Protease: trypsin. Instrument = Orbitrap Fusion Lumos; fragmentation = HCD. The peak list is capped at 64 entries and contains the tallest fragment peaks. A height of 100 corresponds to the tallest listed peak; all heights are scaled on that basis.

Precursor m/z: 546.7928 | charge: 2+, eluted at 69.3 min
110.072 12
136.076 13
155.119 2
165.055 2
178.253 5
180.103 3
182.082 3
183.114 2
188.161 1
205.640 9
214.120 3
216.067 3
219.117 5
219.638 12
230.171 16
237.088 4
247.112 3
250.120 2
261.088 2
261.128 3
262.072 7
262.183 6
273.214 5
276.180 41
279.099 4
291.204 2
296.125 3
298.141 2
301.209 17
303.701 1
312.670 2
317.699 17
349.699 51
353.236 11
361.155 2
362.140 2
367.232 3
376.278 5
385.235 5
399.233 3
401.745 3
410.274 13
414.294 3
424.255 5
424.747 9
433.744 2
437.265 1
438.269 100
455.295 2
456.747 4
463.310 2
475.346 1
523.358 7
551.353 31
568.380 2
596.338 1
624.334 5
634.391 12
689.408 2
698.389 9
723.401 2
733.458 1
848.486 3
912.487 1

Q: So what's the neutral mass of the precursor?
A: Result 1091.571 Da; calc: (m/z − 1.00728) × 2.

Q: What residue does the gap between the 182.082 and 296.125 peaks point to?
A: The spacing of 114.043 matches asparagine (N), whose residue mass is 114.043.

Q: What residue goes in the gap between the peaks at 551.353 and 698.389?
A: A difference of 147.036 is observed; it matches methionine (M) with oxidation, residue mass 147.035.

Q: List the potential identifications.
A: [TMT6plex]-AHLM[Oxidation]VNY
Match confidence: 99%

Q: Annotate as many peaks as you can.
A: immonium H (110.072), immonium Y (136.076), y1 (182.082), int. VN (214.120), int. M[Oxidation]V-CO (219.117), cleaved tag (230.171), int. M[Oxidation]V (247.112), int. LM[Oxidation] (261.128), a1 (273.214), y2-NH3 (279.099), y2 (296.125), b1 (301.209), b4++ (349.699), int. M[Oxidation]VN (361.155), b5++ (399.233), a2 (410.274), b2 (438.269), a3 (523.358), b3 (551.353), b4-CH4SO (634.391), b4 (698.389), b5-CH4SO (733.458)